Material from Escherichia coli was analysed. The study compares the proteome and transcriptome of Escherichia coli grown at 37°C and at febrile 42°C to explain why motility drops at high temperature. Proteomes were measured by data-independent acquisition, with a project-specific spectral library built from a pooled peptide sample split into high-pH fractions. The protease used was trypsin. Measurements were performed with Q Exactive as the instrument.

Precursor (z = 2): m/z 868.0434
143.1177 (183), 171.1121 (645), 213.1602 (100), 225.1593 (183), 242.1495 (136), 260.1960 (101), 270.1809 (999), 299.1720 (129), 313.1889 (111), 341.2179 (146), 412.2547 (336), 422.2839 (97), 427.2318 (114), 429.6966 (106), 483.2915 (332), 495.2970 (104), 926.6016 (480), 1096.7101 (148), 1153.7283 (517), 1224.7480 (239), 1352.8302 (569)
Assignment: VAVLGAAGGIGQALALLLK
ID confidence: highly likely, 90%
Mods: none | Chemical formula: C80H143N21O21 | Precursor error: -2.6 ppm | Matched intensity: 74% | Bond coverage: 7 of 18 | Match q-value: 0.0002 | Protein's organism: Escherichia coli | Order not fixed by the main ion series: V1-A2, G5-A7, G9-I10, G11-L17, L18-K19
Marked peaks: 270.1809 (b3); 171.1121 (b2); 1352.8302 (y15); 1153.7283 (y12); 926.6016 (y9); 143.1177 (a2); 1096.7101 (y11); 341.2179 (AVLG internal); 242.1495 (LGA internal); 299.1720 (IGQ internal); 313.1889 (QAL internal); 260.1960 (y2); 213.1602 (VL internal)